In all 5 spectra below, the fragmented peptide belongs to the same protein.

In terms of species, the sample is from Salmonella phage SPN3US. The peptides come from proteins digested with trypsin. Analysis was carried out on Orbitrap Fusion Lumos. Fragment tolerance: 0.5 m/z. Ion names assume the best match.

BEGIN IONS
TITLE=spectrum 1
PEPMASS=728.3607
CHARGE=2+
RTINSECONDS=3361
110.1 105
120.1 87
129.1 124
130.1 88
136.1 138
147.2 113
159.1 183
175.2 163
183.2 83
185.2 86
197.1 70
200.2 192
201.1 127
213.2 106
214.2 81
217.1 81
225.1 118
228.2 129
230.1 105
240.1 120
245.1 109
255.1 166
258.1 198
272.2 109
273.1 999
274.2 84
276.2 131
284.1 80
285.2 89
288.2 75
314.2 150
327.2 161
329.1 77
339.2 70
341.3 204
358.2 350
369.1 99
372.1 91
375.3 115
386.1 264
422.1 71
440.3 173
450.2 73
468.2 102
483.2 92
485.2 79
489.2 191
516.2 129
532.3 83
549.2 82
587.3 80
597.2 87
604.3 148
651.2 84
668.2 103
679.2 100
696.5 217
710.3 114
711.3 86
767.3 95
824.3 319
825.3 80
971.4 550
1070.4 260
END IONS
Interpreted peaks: 147.2 y1 +K | 276.2 y2 +E | 375.3 y3 +V | 489.2 y4 +N | 604.3 y5 +D | 767.3 y6 +Y | 824.3 y7 +G | 971.4 y8 +F | 1070.4 y9 +V | 159.1 b2 +TG | 273.1 b3 +N | 386.1 b4 +I | 485.2 b5 +V | 129.1 y1-H2O | 258.1 y2-H2O | 587.3 y5-NH3 | 255.1 b3-H2O | 369.1 b4-NH3 | 468.2 b5-NH3 | 245.1 a3 | 358.2 a4 or y3-NH3 | 120.1 imm. F | 136.1 imm. Y | 825.3 y7 M+1
Sequence: TGNIVFGYDNVEK
Confidence: 99%
Could also be: -

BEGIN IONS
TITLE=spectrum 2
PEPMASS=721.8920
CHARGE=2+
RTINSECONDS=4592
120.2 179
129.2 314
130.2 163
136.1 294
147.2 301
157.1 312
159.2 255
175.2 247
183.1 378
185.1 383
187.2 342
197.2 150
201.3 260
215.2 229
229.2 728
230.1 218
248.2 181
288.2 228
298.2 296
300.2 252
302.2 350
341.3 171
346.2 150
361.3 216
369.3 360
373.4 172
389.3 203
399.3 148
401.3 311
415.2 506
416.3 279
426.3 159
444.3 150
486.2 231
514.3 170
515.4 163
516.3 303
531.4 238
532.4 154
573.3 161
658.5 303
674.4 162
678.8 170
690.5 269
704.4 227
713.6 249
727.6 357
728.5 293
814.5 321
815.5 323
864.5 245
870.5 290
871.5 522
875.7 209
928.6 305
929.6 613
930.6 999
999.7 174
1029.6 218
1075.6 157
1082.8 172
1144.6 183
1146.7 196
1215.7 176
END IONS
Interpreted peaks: 147.2 y1 +K | 248.2 y2 +T | 361.3 y3 +L | 531.4 y5 +GL | 727.6 y7 +PV | 814.5 y8 +S | 929.6 y9 +D | 229.2 b2 +LD | 300.2 b3 +A | 415.2 b4 +D | 514.3 b5 +V | 129.2 y1-H2O | 201.3 a2 | 486.2 a5
Sequence: LDADVDSPVGLLTK
Confidence: 99%
Could also be: -

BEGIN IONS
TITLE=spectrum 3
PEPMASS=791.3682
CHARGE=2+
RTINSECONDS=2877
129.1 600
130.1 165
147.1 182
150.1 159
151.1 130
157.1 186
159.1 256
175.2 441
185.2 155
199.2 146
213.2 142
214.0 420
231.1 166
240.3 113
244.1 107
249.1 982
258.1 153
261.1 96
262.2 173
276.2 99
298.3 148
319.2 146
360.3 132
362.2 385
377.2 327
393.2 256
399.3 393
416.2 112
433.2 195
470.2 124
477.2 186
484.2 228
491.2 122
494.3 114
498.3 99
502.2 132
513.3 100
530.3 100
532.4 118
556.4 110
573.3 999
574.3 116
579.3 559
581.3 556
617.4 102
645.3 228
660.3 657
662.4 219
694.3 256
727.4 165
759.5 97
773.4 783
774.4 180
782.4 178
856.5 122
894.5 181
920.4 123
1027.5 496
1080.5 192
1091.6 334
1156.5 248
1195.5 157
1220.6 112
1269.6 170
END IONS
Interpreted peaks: 175.2 y1 +R | 377.2 y3 +SD | 573.3 y5 +PV | 660.3 y6 +S | 773.4 y7 +L | 920.4 y8 +M(ox) | 1091.6 y10 +GN | 1220.6 y11 +E | 249.1 b2 +TM(ox) | 362.2 b3 +L | 491.2 b4 +E | 662.4 b6 +GN | 157.1 y1-H2O | 231.1 b2-H2O | 530.3 b5-H2O | 645.3 b6-NH3 | 894.5 a8 | 782.4 p-H2O^2 | 574.3 y5 M+1 | 774.4 y7 M+1
Sequence: TM(ox)LEGNM(ox)LSPVSDR
Confidence: 99%
Could also be: -

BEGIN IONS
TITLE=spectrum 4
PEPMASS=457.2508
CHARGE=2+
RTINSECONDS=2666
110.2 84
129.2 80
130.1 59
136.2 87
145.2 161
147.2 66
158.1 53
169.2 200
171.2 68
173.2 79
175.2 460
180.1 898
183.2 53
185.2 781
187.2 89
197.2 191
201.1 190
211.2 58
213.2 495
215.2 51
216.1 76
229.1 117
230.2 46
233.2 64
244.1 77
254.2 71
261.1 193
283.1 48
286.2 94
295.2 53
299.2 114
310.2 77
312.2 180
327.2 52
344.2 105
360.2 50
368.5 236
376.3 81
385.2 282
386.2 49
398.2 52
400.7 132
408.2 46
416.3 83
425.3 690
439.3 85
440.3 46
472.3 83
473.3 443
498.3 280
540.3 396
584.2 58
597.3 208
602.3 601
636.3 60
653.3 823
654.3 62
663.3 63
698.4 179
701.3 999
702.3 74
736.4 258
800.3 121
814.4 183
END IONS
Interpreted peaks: 175.2 y1 +R | 312.2 y2 +H | 425.3 y3 +I | 540.3 y4 +D | 653.3 y5 +L | 327.2 y5^2 | 800.3 y6 +M(ox) | 400.7 y6^2 | 261.1 b2 +LM(ox) | 602.3 b5 +LDI | 158.1 y1-NH3 | 295.2 y2-NH3 | 408.2 y3-NH3 | 636.3 y5-NH3 | 584.2 b5-H2O | 233.2 a2 | 110.2 imm. H | 654.3 y5 M+1
Sequence: LM(ox)LDIHR
Confidence: 99%
Could also be: -

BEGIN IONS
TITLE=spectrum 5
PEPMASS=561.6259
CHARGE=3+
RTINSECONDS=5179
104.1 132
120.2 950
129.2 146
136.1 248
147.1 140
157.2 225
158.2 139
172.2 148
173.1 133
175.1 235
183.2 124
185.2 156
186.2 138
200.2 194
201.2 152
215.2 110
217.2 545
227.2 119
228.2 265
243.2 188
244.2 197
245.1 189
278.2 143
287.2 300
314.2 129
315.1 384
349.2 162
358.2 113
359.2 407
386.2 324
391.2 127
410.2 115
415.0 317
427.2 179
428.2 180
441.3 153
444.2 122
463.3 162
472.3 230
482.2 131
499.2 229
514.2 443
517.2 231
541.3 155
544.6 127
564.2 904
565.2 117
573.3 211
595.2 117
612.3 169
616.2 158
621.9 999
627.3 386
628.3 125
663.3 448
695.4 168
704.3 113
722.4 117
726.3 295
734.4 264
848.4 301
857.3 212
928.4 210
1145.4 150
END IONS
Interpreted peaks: 147.1 y1 +K | 278.2 y2 +M | 349.2 y3 +A | 175.1 y3^2 | 463.3 y4 +N | 564.2 y5 +T | 663.3 y6 +V | 734.4 y7 +A | 848.4 y8 +N | 359.2 b3 +MIN | 472.3 b4 +L | 722.4 b6 +YS | 704.3 b6-H2O | 217.2 a2 | 444.2 a4 | 104.1 imm. M | 136.1 imm. Y | 565.2 y5 M+1
Sequence: MINLYSLNAVTNAMK
Confidence: 99%
Could also be: -

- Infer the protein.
  Uncharacterized protein (SPN3US_0243, G5DEY6).

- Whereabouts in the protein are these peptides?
  MINLYSLNAVTNAMK (1-15), LDADVDSPVGLLTK (24-37), TMLEGNMLSPVSDR (216-229), TGNIVFGYDNVEK (290-302), LMLDIHR (449-455).

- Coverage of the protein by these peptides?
  The covered part amounts to 63 of 491 residues (13%).